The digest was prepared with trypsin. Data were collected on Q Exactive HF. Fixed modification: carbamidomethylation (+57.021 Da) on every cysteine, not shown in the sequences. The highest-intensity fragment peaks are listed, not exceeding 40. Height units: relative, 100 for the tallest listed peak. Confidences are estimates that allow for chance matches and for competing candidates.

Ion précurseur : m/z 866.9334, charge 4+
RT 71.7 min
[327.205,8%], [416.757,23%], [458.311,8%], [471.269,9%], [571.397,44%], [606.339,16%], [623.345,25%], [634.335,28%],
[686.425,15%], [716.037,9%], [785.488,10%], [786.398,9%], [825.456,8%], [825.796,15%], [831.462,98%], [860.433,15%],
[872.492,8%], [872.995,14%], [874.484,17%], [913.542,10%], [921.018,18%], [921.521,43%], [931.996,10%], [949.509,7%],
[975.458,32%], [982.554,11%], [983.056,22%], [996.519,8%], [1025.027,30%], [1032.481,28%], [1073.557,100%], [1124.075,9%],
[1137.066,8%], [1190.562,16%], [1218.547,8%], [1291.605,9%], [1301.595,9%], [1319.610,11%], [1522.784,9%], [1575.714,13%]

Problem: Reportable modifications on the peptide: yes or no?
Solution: Yes. To be listed: deamidation on N8.

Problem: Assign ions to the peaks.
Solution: y4 (458.311), y5 +L (571.397), y6 +D (686.425), y7 +V (785.488), y8 +Q (913.542), y14^2 (874.484), y15^2 +D (931.996), y16^2 +E (996.519), y17^2 +G (1025.027), y18^2 +P (1073.557), y18^3 (716.037), y19^2 +T (1124.075), b4 (471.269), b5 +Y (634.335), b7 +PE (860.433), b8 +N(deam) (975.458), b9 +G (1032.481), b10 +W (1218.547), b11 +T (1319.610), b11-H2O (1301.595), a5 (606.339), a10 (1190.562), a11 (1291.605)

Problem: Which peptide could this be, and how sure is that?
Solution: SRLNYPEN(deam)GWTPGEDSYREWIQVDLGLLR
Confidence: 98%